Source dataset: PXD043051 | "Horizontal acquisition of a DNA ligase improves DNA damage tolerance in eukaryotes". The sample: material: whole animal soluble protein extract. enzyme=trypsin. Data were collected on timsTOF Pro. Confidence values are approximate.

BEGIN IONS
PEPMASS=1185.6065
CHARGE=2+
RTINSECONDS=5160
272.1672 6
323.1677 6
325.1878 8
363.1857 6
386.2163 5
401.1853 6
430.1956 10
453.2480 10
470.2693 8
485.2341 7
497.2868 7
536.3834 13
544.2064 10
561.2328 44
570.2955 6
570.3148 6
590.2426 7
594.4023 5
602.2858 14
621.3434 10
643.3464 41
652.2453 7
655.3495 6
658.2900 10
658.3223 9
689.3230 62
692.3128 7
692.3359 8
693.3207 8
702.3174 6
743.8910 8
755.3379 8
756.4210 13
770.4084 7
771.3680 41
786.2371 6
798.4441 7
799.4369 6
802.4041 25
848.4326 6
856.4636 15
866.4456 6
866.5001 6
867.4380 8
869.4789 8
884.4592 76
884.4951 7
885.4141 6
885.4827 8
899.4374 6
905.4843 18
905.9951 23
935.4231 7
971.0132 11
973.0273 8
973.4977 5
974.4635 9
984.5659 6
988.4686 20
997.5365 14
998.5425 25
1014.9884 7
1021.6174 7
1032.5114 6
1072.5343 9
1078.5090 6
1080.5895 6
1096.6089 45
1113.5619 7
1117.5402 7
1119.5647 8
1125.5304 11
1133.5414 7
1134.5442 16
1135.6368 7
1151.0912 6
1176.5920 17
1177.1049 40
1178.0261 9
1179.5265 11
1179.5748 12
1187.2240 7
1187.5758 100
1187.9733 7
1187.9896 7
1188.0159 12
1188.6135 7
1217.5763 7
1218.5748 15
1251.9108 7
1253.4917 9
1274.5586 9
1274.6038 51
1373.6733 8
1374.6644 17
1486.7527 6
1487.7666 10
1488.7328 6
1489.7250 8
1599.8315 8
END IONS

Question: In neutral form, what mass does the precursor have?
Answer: 2369.198 Da; that is (m/z − 1.00728) times 2.

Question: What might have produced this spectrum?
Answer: NISDMPLILVGTQDAISESNPR 99%

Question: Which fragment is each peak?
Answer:
y2: 272.17
y3: 386.22
b4: 430.20
int(PLILV): 536.38
b5-NH3: 544.21
b5: 561.23
y5: 602.29
b6: 658.29
y6: 689.32
y14++: 743.89
b7: 771.37
y7: 802.40
y16-NH3++: 848.43
a8: 856.46
b8-H2O: 866.45
b8-NH3: 867.44
b8: 884.46
y17++: 905.48
y18++: 971.01
y9: 988.47
b9: 997.54
b10: 1096.61
y21-H2O++: 1119.56
b11-H2O: 1135.64
precursor-H2O++: 1176.59
precursor-NH3++: 1177.10
y11: 1217.58
y12: 1274.60
y13: 1373.67
y14: 1486.75
y14 M+1: 1487.77
y15: 1599.83

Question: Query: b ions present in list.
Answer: b4, b5, b6, b7, b8, b9 and b10.